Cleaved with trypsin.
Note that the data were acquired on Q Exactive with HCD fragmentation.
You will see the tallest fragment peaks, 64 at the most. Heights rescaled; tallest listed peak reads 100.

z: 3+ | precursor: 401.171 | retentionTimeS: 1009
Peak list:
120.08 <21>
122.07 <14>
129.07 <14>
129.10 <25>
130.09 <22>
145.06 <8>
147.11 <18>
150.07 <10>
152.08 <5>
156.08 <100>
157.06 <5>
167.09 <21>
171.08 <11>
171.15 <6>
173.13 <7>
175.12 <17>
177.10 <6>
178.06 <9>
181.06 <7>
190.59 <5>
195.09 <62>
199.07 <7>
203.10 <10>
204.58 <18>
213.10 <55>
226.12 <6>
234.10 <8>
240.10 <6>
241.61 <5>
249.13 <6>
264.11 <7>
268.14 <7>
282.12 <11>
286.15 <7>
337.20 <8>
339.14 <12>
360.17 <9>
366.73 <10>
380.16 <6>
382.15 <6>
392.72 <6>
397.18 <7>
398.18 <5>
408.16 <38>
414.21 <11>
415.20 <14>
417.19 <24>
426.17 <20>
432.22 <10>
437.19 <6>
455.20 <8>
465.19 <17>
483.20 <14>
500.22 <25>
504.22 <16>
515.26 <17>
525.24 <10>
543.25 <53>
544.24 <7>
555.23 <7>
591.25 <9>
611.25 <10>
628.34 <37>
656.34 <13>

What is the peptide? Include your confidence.
HGSGSGQSSGFGH
Estimated confidence: very high
Alternative assignments: -

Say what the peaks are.
- immonium F, 120.08
- int(GS), 145.06
- y1, 156.08
- a2, 167.09
- b2, 195.09
- b5-18(2+), 204.58
- y2, 213.10
- b3-18, 264.11
- b3, 282.12
- b4, 339.14
- y3, 360.17
- y8-17(2+), 380.16
- a5, 398.18
- b5-18, 408.16
- y4, 417.19
- b5, 426.17
- a6, 455.20
- b6-18, 465.19
- b6, 483.20
- y5, 504.22
- y6, 591.25
- b7, 611.25